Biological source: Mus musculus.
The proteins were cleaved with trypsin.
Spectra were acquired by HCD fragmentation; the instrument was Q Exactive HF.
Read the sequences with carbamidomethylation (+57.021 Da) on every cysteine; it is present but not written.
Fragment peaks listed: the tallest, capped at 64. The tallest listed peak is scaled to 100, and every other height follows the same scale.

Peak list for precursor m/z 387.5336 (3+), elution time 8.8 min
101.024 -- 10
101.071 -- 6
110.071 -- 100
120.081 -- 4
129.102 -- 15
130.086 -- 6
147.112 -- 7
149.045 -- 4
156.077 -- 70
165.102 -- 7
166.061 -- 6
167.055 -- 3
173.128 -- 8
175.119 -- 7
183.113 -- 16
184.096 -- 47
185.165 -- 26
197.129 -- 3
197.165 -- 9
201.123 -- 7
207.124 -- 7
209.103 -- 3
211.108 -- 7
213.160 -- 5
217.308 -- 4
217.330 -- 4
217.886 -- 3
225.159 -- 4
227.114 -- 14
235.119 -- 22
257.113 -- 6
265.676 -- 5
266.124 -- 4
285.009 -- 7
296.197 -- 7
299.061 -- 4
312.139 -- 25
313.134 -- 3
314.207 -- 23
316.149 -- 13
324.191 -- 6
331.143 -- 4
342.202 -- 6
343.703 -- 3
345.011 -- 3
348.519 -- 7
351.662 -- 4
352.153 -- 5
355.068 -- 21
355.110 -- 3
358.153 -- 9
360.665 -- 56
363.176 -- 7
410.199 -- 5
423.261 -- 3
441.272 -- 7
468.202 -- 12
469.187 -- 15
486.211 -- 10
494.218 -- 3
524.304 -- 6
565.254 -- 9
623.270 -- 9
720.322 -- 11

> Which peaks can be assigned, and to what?
y1 +H at 156.077, y2 +A at 227.114, y3 +M at 358.153, y4 +Q at 486.211, y5 +H at 623.270, y5²⁺ at 312.139, y6 +P at 720.322, y6²⁺ at 360.665, y7²⁺ +V at 410.199, b2 +K[Succinyl]L at 342.202, b3 +V at 441.272, y2-H2O at 209.103, y4-H2O at 468.202, y4-NH3 at 469.187, y6-NH3²⁺ at 352.153, b2-H2O at 324.191, b3-H2O at 423.261, a1 at 201.123, a2 at 314.207, LV-CO internal at 185.165, VP internal at 197.129, PH-CO internal at 207.124, LV internal at 213.160, PH internal at 235.119, HQ internal at 266.124, QMA internal at 331.143, PHQ internal at 363.176, PHQM internal at 494.218, PHQMA internal at 565.254, imm Q at 101.071, imm H at 110.071

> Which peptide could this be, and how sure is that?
{"K[Succinyl]LVPHQMAH": "90%"}

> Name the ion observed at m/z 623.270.
Ion: y5. m/z: 623.270. Corresponds to the last 5 residues (HQMAH), charge 1+.